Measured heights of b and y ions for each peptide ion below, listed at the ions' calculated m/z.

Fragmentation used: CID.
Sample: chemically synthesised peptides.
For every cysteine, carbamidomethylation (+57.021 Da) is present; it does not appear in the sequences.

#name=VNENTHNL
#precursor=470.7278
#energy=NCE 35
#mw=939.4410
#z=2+
mass/charge	rel. int. %	label
214.119	44.0	b2
246.145	5.0	y2
343.161	23.0	b3
364.172	3.0	y6++
383.204	16.0	y3
405.180	48.0	b7++
421.194	73.0	y7++
457.204	7.0	b4
484.251	15.0	y4
558.252	4.0	b5
598.294	38.0	y5
695.311	8.0	b6
727.337	100.0	y6
809.354	7.0	b7
841.380	27.0	y7

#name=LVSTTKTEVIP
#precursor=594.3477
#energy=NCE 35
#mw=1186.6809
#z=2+
mass/charge	rel. int. %	label
213.160	1.0	b2
229.155	4.0	y2
480.274	12.0	b9++
488.271	3.0	y9++
502.287	2.0	b5
536.816	79.0	b10++
686.408	1.0	y6
860.472	4.0	b8
959.541	27.0	b9
975.536	7.0	y9
1072.625	100.0	b10

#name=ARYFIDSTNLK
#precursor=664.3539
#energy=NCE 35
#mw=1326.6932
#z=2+
mass/charge	rel. int. %	label
228.146	4.0	b2
260.197	7.0	y2
339.177	1.0	y6++
374.240	7.0	y3
383.698	2.0	b6++
391.209	2.0	b3
475.287	3.0	y4
534.759	2.0	b9++
538.277	6.0	b4
550.785	1.0	y9++
562.320	71.0	y5
591.301	7.0	b10++
628.835	2.0	y10++
651.361	18.0	b5
677.346	8.0	y6
766.388	100.0	b6
790.430	6.0	y7
853.420	9.0	b7
937.499	8.0	y8
954.468	11.0	b8
1068.511	36.0	b9
1100.562	9.0	y9
1181.595	22.0	b10

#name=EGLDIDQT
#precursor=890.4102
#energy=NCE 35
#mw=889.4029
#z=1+
mass/charge	rel. int. %	label
363.151	2.0	y3
415.182	5.0	b4
476.235	2.0	y4
528.266	11.0	b5
591.262	3.0	y5
643.293	16.0	b6
704.346	2.0	y6
771.352	100.0	b7

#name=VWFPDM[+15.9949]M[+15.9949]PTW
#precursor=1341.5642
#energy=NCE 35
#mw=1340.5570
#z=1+
mass/charge	rel. int. %	label
403.198	1.0	y3
550.233	3.0	y4
697.268	5.0	y5
792.339	6.0	b6
909.348	100.0	y7
939.374	27.0	b7
1056.417	76.0	y8
1137.474	10.0	b9
1242.496	3.0	y9

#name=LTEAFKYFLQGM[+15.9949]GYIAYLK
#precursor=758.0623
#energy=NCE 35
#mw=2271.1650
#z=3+
mass/charge	rel. int. %	label
215.139	1.0	b2
260.197	4.0	y2
344.182	3.0	b3
415.219	6.0	b4
423.260	8.0	y3
487.754	4.0	y8++
494.297	14.0	y4
500.761	2.0	b8++
516.265	11.0	y9++
557.303	5.0	b9++
562.287	8.0	b5
580.294	20.0	y10++
607.381	16.0	y5
621.332	11.0	b10++
636.836	21.0	y11++
649.843	3.0	b11++
690.382	4.0	b6
710.371	8.0	y12++
723.360	10.0	b12++
770.445	6.0	y6
791.902	4.0	y13++
827.466	25.0	y7
833.403	7.0	b14++
853.445	5.0	b7
855.950	19.0	y14++
889.945	4.0	b15++
925.463	7.0	b16++
929.484	41.0	y15++
965.003	35.0	y16++
974.502	9.0	y8
1000.514	15.0	b8
1006.995	11.0	b17++
1029.524	100.0	y17++
1031.523	48.0	y9
1063.537	7.0	b18++
1080.048	13.0	y18++
1113.598	17.0	b9
1159.582	9.0	y10
1241.656	8.0	b10
1272.666	2.0	y11
1298.678	2.0	b11

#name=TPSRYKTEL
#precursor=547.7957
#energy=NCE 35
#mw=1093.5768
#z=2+
mass/charge	rel. int. %	label
199.108	3.6	b2
261.145	3.6	y2
362.192	10.7	y3
367.203	8.9	b6++
417.727	19.6	b7++
442.241	16.1	b4
448.745	10.7	y7++
482.248	100.0	b8++
490.287	7.1	y4
497.272	67.9	y8++
605.304	7.1	b5
653.350	5.4	y5
733.399	92.9	b6
809.452	3.6	y6
834.447	17.9	b7
896.484	12.5	y7

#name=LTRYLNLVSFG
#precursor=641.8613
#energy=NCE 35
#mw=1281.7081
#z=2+
mass/charge	rel. int. %	label
223.108	13.0	y2
310.140	25.0	y3
371.240	3.0	b3
409.208	9.0	y4
437.761	2.0	b7++
487.295	5.0	b8++
522.292	19.0	y5
530.811	6.0	b9++
534.303	2.0	b4
585.319	1.0	y10++
604.345	26.0	b10++
647.388	6.0	b5
761.430	10.0	b6
874.515	25.0	b7
912.483	2.0	y8
973.583	100.0	b8
1060.615	36.0	b9
1068.584	1.0	y9

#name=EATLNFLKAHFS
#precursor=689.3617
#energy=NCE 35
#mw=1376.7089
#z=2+
mass/charge	rel. int. %	label
253.118	9.9	y2
302.135	5.6	b3
390.177	33.8	y3
415.219	8.5	b4
425.235	2.8	y7++
459.258	2.8	b8++
461.214	18.3	y4
482.256	7.0	y8++
494.777	14.1	b9++
529.262	18.3	b5
538.798	66.2	y9++
563.306	45.1	b10++
589.309	64.8	y5
624.840	23.9	y11++
636.840	100.0	b11++
676.330	2.8	b6
702.393	26.8	y6
789.414	19.7	b7
849.462	28.2	y7
917.509	7.0	b8
963.505	46.5	y8
988.546	47.9	b9
1076.589	21.1	y9
1125.605	23.9	b10
1177.636	5.6	y10